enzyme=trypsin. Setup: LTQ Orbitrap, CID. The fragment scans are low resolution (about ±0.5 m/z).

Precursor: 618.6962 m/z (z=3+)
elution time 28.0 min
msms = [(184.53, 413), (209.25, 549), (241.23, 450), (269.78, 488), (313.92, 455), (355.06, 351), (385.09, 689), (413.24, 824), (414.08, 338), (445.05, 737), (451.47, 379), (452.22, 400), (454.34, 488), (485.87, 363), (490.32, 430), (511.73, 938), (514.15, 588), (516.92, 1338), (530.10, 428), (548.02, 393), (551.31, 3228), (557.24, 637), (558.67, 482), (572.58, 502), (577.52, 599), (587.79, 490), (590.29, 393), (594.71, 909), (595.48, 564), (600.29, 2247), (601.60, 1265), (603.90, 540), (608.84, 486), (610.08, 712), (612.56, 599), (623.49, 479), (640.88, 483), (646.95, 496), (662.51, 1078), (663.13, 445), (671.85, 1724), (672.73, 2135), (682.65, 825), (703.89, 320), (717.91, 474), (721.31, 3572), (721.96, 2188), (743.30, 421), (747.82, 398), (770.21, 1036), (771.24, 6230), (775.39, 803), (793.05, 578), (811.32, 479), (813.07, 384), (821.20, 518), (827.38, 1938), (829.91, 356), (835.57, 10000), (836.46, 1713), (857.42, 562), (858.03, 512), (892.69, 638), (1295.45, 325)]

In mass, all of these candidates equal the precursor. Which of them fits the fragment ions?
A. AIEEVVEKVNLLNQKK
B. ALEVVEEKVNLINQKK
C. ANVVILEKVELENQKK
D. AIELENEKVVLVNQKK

Which one? B, ALEVVEEKVNLINQKK.

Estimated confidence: high
Ions assigned: b3 (313.92) | b4 (413.24) | y4 (516.92) | y14-H2O(3+) (551.31) | y11(2+) (671.85) | y12(2+) (721.31) | y6 (743.30) | b7 (770.21) | y13(2+) (771.24) | y14(2+) (835.57) | y7 (857.42)